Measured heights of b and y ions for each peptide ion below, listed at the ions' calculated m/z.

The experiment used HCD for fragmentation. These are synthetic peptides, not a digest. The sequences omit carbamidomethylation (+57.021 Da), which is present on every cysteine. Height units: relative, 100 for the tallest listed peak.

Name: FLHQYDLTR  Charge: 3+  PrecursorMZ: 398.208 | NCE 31
175.119	37	y1
195.129	3	y3++
261.160	3	b2
263.642	2	b4++
276.167	70	y2
389.251	100	y3
398.219	48	b3
402.687	5	b6++
466.733	65	y7++
504.278	69	y4
523.275	15	y8++
526.277	15	b4
667.341	48	y5
689.341	5	b5
795.400	72	y6
804.367	9	b6
932.458	2	y7

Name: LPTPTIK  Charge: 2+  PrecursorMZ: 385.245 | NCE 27
147.113	11	y1
211.144	11	b2
260.197	3	y2
312.192	2	b3
328.703	100	y6++
458.297	34	y4
510.292	3	b5
559.345	24	y5
656.398	53	y6

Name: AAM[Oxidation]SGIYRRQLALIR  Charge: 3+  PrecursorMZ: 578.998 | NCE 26
143.081	23	b2
175.119	100	y1
290.117	13	b3
435.288	10	y7++
511.764	59	b9++
585.408	13	y5
594.870	8	y9++
632.335	8	b11++
713.467	21	y6
723.439	16	y12++
724.396	93	b13++
780.938	99	b14++

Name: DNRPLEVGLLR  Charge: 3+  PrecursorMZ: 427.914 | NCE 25
175.119	6	y1
193.593	1	b3++
201.147	1	y3++
229.658	2	y4++
230.077	2	b2
242.119	1	b4++
279.192	8	y5++
288.203	14	y2
298.661	2	b5++
363.182	9	b6++
386.178	11	b3
401.287	12	y3
412.717	3	b7++
441.227	2	b8++
448.782	1	y8++
458.309	100	y4
483.231	3	b4
526.832	9	y9++
557.377	40	y5
583.854	2	y10++
596.315	21	b5
686.420	10	y6
725.358	62	b6
799.504	1	y7
824.426	2	b7
881.448	3	b8